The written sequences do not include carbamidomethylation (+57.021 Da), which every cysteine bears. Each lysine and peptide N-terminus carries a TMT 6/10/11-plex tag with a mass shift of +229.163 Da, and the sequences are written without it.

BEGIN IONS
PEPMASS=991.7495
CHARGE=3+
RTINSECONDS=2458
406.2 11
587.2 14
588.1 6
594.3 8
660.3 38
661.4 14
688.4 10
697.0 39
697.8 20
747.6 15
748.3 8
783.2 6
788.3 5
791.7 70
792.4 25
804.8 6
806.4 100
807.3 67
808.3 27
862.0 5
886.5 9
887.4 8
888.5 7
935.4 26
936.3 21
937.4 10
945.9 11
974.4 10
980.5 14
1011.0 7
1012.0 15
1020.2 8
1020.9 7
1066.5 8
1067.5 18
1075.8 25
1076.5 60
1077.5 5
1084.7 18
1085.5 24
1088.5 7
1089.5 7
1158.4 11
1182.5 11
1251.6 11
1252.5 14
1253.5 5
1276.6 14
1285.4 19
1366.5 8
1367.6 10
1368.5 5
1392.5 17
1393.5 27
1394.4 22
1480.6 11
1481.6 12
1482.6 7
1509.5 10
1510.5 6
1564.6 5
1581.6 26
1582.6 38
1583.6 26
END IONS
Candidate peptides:
1. QNSTPESDYDNTPNDMEPDGMGSSR (99%)
Modified residues: only the fixed ones
Molecular formula: C115[13C]4H182N33[15N]O51S2
Error: +0.9 ppm
Bonds covered: 12 of 24
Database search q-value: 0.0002
Source protein: ARF GTPase-activating protein GIT2 (GIT2, Q14161)
Taxon: Homo sapiens
Measured neutral mass: 2972.227 Da
Order not shown by the fragments: Q1-T4, P5-E6, S7-D8, P13-D15, P18-D19, G20-M21, G22-R25
Fragment ions: y(8) (806.4) | b(12)++ (791.7) | y(8) isotope (807.3) | y(13)++ (697.0) | b(4) (660.3) | y(9) (935.4) | b(12) (1581.6) | b(17)++ (1084.7) | y(13) (1392.5) | y(14)++ (747.6) | b(4) isotope (661.4) | b(11) isotope (1481.6) | y(4) (406.2) | b(9) (1251.6) | b(11) (1480.6) | b(6) (886.5) | b(16)++ (1020.2) | b(10) (1366.5) | y(6) (594.3) | y(10) (1066.5) | b(8) (1088.5) | b(16)-H2O++ (1011.0) | y(15)++ (804.8) | b(12)-NH3 (1564.6) | y(16)++ (862.0) | y(8)-H2O (788.3)

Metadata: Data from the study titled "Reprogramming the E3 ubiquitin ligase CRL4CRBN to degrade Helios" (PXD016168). The sample derives from Homo sapiens. Sample details: run type: fraction series; strain: Jurkat; material: cells; health: T-cell acute lymphoblastic leukemia cell line; time: 4 hours; tmt channels: vehicle (DMSO) x3, ALV1 1 µM, ALV2 1 µM; fraction: 1. Proteolysis: trypsin. Spectra from Orbitrap Fusion Lumos, fragmentation method CID. Low-resolution MS/MS; allow 0.5 m/z on fragment masses.